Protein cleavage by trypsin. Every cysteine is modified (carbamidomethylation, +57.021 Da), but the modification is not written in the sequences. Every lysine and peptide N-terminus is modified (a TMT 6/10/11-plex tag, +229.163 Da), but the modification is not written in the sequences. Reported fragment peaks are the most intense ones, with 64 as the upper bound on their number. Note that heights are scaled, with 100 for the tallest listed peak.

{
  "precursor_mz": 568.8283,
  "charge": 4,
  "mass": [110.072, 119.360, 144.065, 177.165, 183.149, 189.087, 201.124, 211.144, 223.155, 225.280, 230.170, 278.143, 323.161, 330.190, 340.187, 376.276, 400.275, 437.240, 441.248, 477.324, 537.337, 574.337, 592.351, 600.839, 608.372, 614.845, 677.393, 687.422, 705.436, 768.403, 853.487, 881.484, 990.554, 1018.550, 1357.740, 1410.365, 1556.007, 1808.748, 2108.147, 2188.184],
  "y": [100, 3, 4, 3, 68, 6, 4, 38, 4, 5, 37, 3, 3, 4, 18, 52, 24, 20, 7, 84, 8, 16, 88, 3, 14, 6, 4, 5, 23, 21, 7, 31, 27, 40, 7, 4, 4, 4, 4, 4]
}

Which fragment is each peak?
376.28 = y1 +K | 477.32 = y2 +T | 592.35 = y3 +D | 705.44 = y4 +L | 400.28 = b2 +VA | 537.34 = b3 +H | 608.37 = b4 +A | 768.40 = b5 +C | 881.48 = b6 +L | 441.25 = b6²⁺ | 1018.55 = b7 +H | 340.19 = b7³⁺ | 614.85 = b9²⁺ +PL | 574.34 = y3-H2O | 687.42 = y4-H2O | 853.49 = a6 | 990.55 = a7 | 183.15 = PL-CO internal | 211.14 = PL internal | 437.24 = PLEP internal | 110.07 = imm H | 230.17 = intact tag

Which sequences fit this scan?
VAHACLHPLEPLLDTK
Probability correct: 99%

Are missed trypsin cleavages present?
No site was missed.